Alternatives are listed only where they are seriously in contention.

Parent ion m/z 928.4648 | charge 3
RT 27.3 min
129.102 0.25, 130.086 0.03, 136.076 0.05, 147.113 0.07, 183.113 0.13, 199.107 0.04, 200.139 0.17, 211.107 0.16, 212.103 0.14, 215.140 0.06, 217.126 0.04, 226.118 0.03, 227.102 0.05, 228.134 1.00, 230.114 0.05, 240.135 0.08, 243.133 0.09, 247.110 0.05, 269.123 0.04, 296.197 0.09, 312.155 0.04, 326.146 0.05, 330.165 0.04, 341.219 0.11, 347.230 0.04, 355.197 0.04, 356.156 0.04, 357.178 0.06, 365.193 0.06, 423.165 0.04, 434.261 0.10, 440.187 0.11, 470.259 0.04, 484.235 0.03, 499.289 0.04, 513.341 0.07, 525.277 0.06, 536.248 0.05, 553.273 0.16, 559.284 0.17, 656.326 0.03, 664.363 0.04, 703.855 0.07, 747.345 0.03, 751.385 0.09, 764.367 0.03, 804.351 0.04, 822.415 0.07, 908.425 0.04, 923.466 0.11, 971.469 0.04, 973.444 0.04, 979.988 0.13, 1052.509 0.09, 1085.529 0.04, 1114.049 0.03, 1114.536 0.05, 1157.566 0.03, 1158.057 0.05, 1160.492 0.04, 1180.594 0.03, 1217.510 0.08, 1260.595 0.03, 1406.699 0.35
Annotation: 147.113 y_1; 347.230 y_3; 434.261 y_4; 751.385 y_7; 822.415 y_8; 923.466 y_9; 1052.509 y_10; 1180.594 y_11; 1406.699 y_13; 703.855 y_13^2+; 979.988 y_18^2+; 1085.529 y_20^2+; 1114.049 y_21^2+; 1157.566 y_22^2+; 228.134 b_2; 341.219 b_3; 470.259 b_4; 129.102 y_1-H2O; 130.086 y_1-NH3; 971.469 y_18-NH3^2+; 211.107 b_2-NH3; 200.139 a_2; 199.107 int(PE-CO); 212.103 int(PN); 215.140 int(IE-CO); 227.102 int(PE); 243.133 int(IE); 269.123 int(GPN); 312.155 int(IES-H2O); 326.146 int(NPN); 330.165 int(IES); 355.197 int(PEK); 356.156 int(SGPN); 357.178 int(NIE); 440.187 int(NPNN); 553.273 int(PNNNI); 656.326 int(PEKETA)
Assignment: LNIESGPNPNNNIPEKETASTESSIK
Probability: 0.99
Error: +3.8 ppm
Cleavages seen: 15 of 25
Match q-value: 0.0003
Measured neutral mass: 2782.373 Da
Residues whose order the peaks leave open: L1-N2, P7-N8, P9-I13, P14-E15, S20-E22, S24-I25

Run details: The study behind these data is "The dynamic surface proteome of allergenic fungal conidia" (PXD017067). Sample details: organism: Alternaria alternata; material: resting conidia. The proteins underwent trypsin digestion. The mass spectrometer was Q Exactive.